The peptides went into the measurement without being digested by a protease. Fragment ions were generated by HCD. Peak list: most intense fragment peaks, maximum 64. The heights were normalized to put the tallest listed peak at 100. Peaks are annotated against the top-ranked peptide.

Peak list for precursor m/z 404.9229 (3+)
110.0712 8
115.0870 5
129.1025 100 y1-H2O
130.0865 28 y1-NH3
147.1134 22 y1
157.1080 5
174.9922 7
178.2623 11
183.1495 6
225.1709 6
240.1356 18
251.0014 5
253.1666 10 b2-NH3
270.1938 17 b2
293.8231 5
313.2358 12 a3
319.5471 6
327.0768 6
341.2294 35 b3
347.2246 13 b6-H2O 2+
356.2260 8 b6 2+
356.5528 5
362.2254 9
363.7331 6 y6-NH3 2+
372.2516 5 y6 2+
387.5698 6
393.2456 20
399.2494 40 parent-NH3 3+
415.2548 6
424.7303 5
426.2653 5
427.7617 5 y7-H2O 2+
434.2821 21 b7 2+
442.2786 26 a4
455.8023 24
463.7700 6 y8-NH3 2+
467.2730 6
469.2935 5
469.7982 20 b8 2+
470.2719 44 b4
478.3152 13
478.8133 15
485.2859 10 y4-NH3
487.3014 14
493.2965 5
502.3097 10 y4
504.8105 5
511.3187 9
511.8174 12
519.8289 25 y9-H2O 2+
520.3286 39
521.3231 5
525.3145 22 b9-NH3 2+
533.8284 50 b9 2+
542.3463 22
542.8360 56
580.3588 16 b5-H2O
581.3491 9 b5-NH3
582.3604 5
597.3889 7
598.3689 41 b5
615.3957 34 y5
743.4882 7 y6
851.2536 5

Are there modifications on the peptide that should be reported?
Negative.

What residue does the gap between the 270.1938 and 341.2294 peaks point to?
A difference of 71.0356 is observed; it matches alanine (A), residue mass 71.0371.

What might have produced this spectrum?
RLAEKLRAQK (very high)

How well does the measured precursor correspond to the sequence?
Theoretical m/z = 404.9227, thus error = +0.5 ppm.

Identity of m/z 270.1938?
Peak at m/z 270.1938, assigned b2: the first 2 residues (RL), charge 1+.

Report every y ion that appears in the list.
y1, y4, y5 and y6.